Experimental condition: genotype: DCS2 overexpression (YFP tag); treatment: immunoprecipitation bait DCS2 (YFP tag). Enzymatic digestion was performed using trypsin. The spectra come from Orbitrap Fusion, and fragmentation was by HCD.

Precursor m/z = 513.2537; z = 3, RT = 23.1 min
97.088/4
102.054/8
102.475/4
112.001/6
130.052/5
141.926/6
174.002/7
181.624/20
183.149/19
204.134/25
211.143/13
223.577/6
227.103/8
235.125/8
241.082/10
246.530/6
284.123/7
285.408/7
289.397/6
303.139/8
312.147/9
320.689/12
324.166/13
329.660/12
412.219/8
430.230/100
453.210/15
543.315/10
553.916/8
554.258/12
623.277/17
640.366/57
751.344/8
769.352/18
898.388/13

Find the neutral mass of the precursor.
1536.739 Da, calculated as (m/z − 1.00728) × 3.

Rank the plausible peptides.
SVHETSQEPLPEGK, 99%

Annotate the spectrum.
imm(E) = 102.054, int PL-CO = 183.149, y2 = 204.134, int PL = 211.143, int EP = 227.103, int PEG = 284.123, b6-H2O^2 = 312.147, y6^2 = 320.689, b3 = 324.166, y4-H2O = 412.219, y4 = 430.230, b4 = 453.210, y5 = 543.315, b5 = 554.258, b6-H2O = 623.277, y6 = 640.366, b7-H2O = 751.344, b7 = 769.352, b8 = 898.388

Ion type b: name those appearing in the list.
b3, b4, b5, b7 and b8.